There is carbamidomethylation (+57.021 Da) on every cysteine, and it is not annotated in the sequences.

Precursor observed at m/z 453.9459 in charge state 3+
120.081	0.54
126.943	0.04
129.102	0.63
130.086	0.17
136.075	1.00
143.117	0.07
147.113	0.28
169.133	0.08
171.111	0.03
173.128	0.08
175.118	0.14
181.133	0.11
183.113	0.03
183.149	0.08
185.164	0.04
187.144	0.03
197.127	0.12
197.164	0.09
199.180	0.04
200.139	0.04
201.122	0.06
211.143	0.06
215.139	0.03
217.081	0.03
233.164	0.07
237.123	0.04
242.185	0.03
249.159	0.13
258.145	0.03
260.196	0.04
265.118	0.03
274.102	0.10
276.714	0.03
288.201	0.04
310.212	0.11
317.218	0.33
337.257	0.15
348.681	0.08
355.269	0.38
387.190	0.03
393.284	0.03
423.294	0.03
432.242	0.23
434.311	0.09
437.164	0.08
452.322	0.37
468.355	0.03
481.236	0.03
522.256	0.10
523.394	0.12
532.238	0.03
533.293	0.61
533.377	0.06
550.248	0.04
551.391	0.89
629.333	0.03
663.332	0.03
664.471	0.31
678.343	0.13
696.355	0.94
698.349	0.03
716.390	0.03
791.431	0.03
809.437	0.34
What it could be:
#1 KLLPVLYTDGLK (prob. 0.99)
Modified residues: none
Calculated monoisotopic mass: 1358.8173 Da
Order taken from the database: K1-L2
Fragment annotation:
120.081	0.54 [unassigned]
126.943	0.04 [unassigned]
129.102	0.63 [y1-H2O]
130.086	0.17 [y1-NH3]
136.075	1.00 [imm(Y)]
143.117	0.07 [int GL-CO]
147.113	0.28 [y1]
169.133	0.08 [b3-H2O++]
171.111	0.03 [int GL]
173.128	0.08 [unassigned]
175.118	0.14 [unassigned]
181.133	0.11 [unassigned]
183.113	0.03 [unassigned]
183.149	0.08 [int LP-CO]
185.164	0.04 [unassigned]
187.144	0.03 [unassigned]
197.127	0.12 [int PV]
197.164	0.09 [unassigned]
199.180	0.04 [unassigned]
200.139	0.04 [unassigned]
201.122	0.06 [unassigned]
211.143	0.06 [int LP]
215.139	0.03 [unassigned]
217.081	0.03 [int TD]
233.164	0.07 [unassigned]
237.123	0.04 [int YT-CO]
242.185	0.03 [b2]
249.159	0.13 [unassigned]
258.145	0.03 [y5-H2O++]
260.196	0.04 [y2]
265.118	0.03 [int YT]
274.102	0.10 [int TDG]
276.714	0.03 [unassigned]
288.201	0.04 [unassigned]
310.212	0.11 [int LPV]
317.218	0.33 [y3]
337.257	0.15 [b3-H2O]
348.681	0.08 [y6++]
355.269	0.38 [b3]
387.190	0.03 [unassigned]
393.284	0.03 [unassigned]
423.294	0.03 [int LLPV]
432.242	0.23 [y4]
434.311	0.09 [b4-H2O]
437.164	0.08 [int YTDG]
452.322	0.37 [b4]
468.355	0.03 [unassigned]
481.236	0.03 [unassigned]
522.256	0.10 [unassigned]
523.394	0.12 [a5]
532.238	0.03 [unassigned]
533.293	0.61 [y5]
533.377	0.06 [b5-H2O]
550.248	0.04 [unassigned]
551.391	0.89 [b5]
629.333	0.03 [unassigned]
663.332	0.03 [unassigned]
664.471	0.31 [b6]
678.343	0.13 [y6-H2O]
696.355	0.94 [y6]
698.349	0.03 [unassigned]
716.390	0.03 [unassigned]
791.431	0.03 [y7-H2O]
809.437	0.34 [y7]

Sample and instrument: For digestion, trypsin was used. The fragmentation method was HCD.